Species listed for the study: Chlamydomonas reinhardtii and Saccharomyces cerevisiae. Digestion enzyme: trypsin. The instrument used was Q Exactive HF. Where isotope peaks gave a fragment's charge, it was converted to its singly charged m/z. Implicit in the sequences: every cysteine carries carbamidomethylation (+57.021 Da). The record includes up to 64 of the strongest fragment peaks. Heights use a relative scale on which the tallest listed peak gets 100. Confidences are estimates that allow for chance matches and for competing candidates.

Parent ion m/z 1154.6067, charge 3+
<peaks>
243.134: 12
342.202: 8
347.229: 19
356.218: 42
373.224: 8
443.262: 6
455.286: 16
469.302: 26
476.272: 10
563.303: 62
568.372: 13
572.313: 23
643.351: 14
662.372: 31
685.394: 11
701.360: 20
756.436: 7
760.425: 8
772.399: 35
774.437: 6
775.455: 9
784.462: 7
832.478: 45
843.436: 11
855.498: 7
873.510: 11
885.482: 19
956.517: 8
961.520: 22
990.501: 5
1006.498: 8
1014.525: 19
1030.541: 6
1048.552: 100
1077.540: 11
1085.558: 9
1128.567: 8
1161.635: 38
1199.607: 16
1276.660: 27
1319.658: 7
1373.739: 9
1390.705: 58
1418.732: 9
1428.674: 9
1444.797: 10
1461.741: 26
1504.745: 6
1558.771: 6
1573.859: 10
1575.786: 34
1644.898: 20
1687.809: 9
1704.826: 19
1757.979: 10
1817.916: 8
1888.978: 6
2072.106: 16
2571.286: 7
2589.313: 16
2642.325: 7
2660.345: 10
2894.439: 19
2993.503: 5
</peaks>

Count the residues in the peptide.
33 residues in total.

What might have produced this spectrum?
LIELVSFAPFKGAAEALENANDISEGLVSESLK [firm, 98%]

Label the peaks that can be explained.
IE internal: 243.13
ELV internal: 342.20
y3: 347.23
b3: 356.22
PFK internal: 373.22
IELV internal: 455.29
b4: 469.30
y4: 476.27
y5: 563.30
b5: 568.37
y11-H2O 2+: 572.31
y6: 662.37
y7: 775.46
b7-H2O: 784.46
y8: 832.48
b8-H2O: 855.50
b8: 873.51
y9: 961.52
y10-H2O: 1030.54
y10: 1048.55
y11: 1161.64
y12: 1276.66
y13: 1390.71
y14: 1461.74
y15-NH3: 1558.77
b15: 1573.86
y15: 1575.79
b16: 1644.90
y16-NH3: 1687.81
y16: 1704.83
b17: 1757.98
y17: 1817.92
b20: 2072.11
y25-H2O: 2571.29
y25: 2589.31
y26-H2O: 2642.33
y26: 2660.35
y28: 2894.44
y29: 2993.50